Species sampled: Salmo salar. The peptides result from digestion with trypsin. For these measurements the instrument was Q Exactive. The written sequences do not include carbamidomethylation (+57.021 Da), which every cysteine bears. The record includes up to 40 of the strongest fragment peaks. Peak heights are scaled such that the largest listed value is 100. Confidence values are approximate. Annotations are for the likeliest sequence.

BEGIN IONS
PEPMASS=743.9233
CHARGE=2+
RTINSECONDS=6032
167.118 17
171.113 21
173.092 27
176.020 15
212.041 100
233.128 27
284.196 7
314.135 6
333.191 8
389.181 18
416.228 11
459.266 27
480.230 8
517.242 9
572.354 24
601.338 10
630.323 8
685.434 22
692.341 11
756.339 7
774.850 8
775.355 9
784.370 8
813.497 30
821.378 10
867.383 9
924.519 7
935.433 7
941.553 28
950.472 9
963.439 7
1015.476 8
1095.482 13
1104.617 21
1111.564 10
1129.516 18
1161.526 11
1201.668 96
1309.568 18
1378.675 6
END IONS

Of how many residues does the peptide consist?
Residue count: 13.

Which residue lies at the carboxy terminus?
R, that is, arginine.

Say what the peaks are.
y4 459.266
y5 572.354
y6 685.434
y7 813.497
y8 941.553
y9 1104.617
y10 1201.668
y10²⁺ 601.338
b2 173.092
y8-NH3 924.519
LG internal 171.113
LLG internal 284.196
PYQ internal 389.181
PYQQ internal 517.242
PYQQL internal 630.323

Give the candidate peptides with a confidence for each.
TAIPYQQLLGLNR
Posterior probability: 0.99

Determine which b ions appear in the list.
b2.